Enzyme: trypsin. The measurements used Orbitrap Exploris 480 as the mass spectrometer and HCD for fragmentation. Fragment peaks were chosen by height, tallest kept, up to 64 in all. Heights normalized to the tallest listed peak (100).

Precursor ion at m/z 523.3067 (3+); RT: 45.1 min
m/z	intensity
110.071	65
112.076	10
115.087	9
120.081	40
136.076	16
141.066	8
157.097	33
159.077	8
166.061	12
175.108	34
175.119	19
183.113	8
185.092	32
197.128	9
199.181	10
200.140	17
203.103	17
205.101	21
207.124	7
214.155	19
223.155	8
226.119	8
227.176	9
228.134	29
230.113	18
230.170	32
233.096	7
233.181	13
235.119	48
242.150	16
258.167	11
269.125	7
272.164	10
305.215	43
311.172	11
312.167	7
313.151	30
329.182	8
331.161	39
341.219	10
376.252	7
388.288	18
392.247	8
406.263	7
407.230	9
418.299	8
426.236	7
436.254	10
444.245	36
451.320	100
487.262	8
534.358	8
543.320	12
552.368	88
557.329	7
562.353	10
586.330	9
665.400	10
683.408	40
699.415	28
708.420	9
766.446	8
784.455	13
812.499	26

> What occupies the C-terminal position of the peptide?
Lysine (K)

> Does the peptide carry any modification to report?
Yes, namely a TMTpro tag on K11.

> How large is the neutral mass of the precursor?
Take the m/z, subtract 1.00728, multiply what remains by 3, and you get 1566.898 Da.

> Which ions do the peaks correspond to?
a2: 175.108
b2-H2O: 185.092
b2: 203.103
intact tag: 305.215
int(NIT-H2O): 311.172
b3-H2O: 313.151
int(NIT): 329.182
b3: 331.161
int(IIN): 341.219
b4-H2O: 426.236
b4: 444.245
y1: 451.320
y2-H2O: 534.358
y2: 552.368
b5: 557.329
y3-H2O: 665.400
y3: 683.408
b7-H2O: 766.446
b7: 784.455

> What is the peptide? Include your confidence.
TTQIINITMTK[TMTpro]
Match confidence: near certain, 99%
Alternatives: nothing close